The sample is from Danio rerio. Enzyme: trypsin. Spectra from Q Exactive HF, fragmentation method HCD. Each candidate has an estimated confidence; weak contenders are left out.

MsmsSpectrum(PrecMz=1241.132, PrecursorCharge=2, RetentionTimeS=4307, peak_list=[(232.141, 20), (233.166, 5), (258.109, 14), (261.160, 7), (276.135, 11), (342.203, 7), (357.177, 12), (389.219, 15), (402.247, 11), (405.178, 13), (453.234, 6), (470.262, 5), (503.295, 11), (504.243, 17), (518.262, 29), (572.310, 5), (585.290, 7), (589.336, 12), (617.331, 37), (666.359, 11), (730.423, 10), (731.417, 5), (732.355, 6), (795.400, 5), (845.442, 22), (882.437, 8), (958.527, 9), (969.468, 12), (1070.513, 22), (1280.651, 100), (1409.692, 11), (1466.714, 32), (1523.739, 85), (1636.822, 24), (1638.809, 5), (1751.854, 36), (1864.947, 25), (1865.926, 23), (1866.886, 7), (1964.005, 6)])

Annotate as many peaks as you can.
232.141: y2, 233.166: a2, 258.109: QE internal, 261.160: b2, 276.135: FQ internal, 342.203: EVI internal, 357.177: QEV internal, 389.219: b3, 402.247: y4, 405.178: FQE internal, 470.262: QEVI internal, 503.295: y5, 504.243: FQEV internal, 518.262: b4, 589.336: a5, 617.331: b5, 666.359: y6, 795.400: y7, 845.442: b7, 882.437: y8, 958.527: b8, 969.468: y9, 1070.513: y10, 1280.651: y12, 1409.692: y13, 1466.714: y14, 1523.739: y15, 1636.822: y16, 1751.854: y17, 1864.947: y18, 1964.005: y19

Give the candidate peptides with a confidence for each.
1. IFQEVIDLGGEPITSSEYTGIGR, probability 99%

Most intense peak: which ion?
m/z 1280.651 is assigned as y12, that is, the last 12 residues (PITSSEYTGIGR), charge 1+.

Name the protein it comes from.
Alpha-amylase (amy2a, Q6P5J0), residues 245 to 267.

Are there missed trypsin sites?
It has none.

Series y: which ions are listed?
y2, y4, y5, y6, y7, y8, y9, y10, y12, y13, y14, y15, y16, y17, y18 and y19.